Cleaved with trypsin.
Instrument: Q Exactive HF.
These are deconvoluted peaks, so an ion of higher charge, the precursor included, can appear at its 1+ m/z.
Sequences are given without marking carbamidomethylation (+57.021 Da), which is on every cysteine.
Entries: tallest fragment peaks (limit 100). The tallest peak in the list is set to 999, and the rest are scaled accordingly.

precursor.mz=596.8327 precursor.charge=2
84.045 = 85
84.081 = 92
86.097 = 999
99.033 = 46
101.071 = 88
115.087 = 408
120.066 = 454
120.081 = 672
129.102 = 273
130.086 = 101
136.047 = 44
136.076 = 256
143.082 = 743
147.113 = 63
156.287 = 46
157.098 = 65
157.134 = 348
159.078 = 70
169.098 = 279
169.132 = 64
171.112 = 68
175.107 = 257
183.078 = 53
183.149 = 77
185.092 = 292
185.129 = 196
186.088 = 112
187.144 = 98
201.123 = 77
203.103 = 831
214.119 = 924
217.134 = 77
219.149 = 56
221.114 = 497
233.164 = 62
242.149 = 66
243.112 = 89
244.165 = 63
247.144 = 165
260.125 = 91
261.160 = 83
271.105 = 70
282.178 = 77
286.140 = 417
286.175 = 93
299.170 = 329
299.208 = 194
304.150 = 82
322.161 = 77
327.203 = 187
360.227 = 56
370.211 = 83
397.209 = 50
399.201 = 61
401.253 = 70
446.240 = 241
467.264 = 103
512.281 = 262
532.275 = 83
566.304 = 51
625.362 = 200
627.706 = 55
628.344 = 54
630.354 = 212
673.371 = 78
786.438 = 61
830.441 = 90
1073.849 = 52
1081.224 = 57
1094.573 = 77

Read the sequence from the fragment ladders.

From precursor m/z 596.8327 and charge 2+, the neutral mass comes to 1191.651 Da.

y series from the C-terminal end, starting value H2O + H+ (19.018):
y1 120.066: +101.048 = T
y2 221.114: +101.048 = T
y3 322.161: +101.047 = T
Interval from the last y ion to the full peptide (MH+): 870.50 = a gap, left open

b-ion ladder, read starting at the N-terminus, from a single proton (1.007):
b2 143.082: +142.075 = maybe A + A
b3 214.119: +71.037 = A
b4 327.203: +113.084 = L/I
b6 512.281: +185.078 = perhaps A + N, or G + Q (order unknown)
b7 625.362: +113.081 = L/I

Joining the ladders at b 625.362 and y 322.161: 246.14 = perhaps F + V (order unknown)

Sequence with mass gaps: <142.075>AL<185.078>L<246.14>TTT. Leu and Ile weigh the same, so both are written L.

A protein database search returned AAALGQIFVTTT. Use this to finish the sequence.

AA accounts for the 142.075 gap (calc. 142.074).
GQ accounts for the 185.078 gap (calc. 185.080).
FV accounts for the 246.14 gap (calc. 246.137).
Calculated mass 1191.650 Da; observed 1191.651 Da.

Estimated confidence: 99%
Annotation: 84.045: immonium Q-NH3, 86.097: immonium L/I, 101.071: immonium Q, 115.087: a2, 120.066: y1, 120.081: immonium F, 143.082: b2, 157.134: AL-CO internal, 171.112: LG internal, 185.129: AL internal, 186.088: GQ internal, 201.123: VT internal, 203.103: y2-H2O, 214.119: b3, 219.149: FV-CO internal, 221.114: y2, 233.164: IF-CO internal, 242.149: QI internal, 247.144: FV internal, 261.160: IF internal, 299.170: LGQ internal, 299.208: a4, 304.150: y3-H2O, 322.161: y3, 327.203: b4, 360.227: IFV internal, 370.211: ALGQ internal, 446.240: GQIF internal, 512.281: b6, 625.362: b7